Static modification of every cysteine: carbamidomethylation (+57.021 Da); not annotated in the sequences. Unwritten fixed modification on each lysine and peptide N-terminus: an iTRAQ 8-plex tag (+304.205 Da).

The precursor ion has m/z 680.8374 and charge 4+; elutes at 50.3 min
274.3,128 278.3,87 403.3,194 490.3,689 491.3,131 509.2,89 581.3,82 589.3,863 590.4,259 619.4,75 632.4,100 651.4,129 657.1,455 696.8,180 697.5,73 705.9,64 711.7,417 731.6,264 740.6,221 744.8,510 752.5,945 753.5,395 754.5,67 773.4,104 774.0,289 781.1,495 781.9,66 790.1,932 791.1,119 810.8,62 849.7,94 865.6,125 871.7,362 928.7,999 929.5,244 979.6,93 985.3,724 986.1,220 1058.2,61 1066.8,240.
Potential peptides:
1. SAEREEQEESVYNLYVSEVR (firm)
Molecular formula: C109[13C]7H182N31[15N]O43
Error: -1.4 ppm
Matched intensity: 72%
Backbone bonds with an ion: 11 of 19
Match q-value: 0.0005
Source protein: Dystonin (Dst, A0A8I5ZQD4)
Residues: 1231-1250
Precursor neutral mass: 2719.320 Da
Stretches of unproven order: S1-E8, V19-R20
Assignments: 274.3 y2; 403.3 y3; 490.3 y4; 491.3 y4 iso1; 589.3 y5; 590.4 y5 iso1; 632.4 b8(2+); 696.8 b9(2+); 731.6 b10-H2O(2+) or b4-NH3; 740.6 b10(2+); 752.5 y6; 753.5 y6 iso1; 781.1 b11-H2O(2+); 790.1 b11(2+); 865.6 y7; 871.7 b12(2+); 928.7 b13(2+); 979.6 y8; 985.3 b14(2+); 1066.8 b15(2+)

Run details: The sample material stems from Rattus rattus. Conditions of this sample: material: INS-1E insulinoma cells; strain: INS-1E. Protein cleavage by trypsin. Instrument = LTQ Orbitrap Velos; fragmentation = CID. Fragment tolerance: 0.5 m/z.